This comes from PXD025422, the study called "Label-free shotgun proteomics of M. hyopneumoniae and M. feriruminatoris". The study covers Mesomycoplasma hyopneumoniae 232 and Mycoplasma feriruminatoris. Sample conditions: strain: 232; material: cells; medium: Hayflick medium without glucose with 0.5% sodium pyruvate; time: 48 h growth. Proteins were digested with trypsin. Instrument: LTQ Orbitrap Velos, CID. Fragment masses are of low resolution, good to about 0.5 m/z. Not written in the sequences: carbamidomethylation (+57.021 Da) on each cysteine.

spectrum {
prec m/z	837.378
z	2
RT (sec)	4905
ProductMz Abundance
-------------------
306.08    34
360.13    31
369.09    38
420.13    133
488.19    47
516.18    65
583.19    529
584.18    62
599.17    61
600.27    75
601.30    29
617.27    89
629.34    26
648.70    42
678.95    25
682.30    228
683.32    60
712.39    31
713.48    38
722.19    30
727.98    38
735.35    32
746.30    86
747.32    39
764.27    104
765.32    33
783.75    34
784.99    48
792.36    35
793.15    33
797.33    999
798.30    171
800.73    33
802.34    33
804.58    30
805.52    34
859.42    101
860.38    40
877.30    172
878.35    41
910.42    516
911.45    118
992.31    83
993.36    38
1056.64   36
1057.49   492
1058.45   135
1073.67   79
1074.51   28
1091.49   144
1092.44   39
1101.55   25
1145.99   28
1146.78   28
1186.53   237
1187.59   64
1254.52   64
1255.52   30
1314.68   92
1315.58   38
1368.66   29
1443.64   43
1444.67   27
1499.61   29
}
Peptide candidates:
1) TEEQEFIDVYNMR, 99%
Modifications: none | Elemental formula: C72H108N18O26S | Matched intensity: 85% | Backbone bonds with an ion: 11 of 12 | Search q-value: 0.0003 | From protein: Protein translocase subunit SecA (secA, Q601A7) | Residues: 373-385 | Organism: Mesomycoplasma hyopneumoniae | Order not shown by the fragments: T1-E2
Marked peaks:
306.08: y2
360.13: b3
420.13: y3
488.19: b4
583.19: y4
584.18: y4 isotope
599.17: b5-H2O
600.27: b5-NH3
601.30: b5-NH3 isotope
617.27: b5
682.30: y5
683.32: y5 isotope
746.30: b6-H2O
764.27: b6
765.32: b6 isotope
797.33: y6
798.30: y6 isotope
859.42: b7-H2O
877.30: b7
878.35: b7 isotope
910.42: y7
911.45: y7 isotope
992.31: b8
993.36: b8 isotope
1057.49: y8
1058.45: y8 isotope
1091.49: b9
1092.44: b9 isotope
1186.53: y9
1187.59: y9 isotope
1254.52: b10
1255.52: b10 isotope
1314.68: y10
1315.58: y10 isotope
1368.66: b11
1443.64: y11
1444.67: y11 isotope
1499.61: b12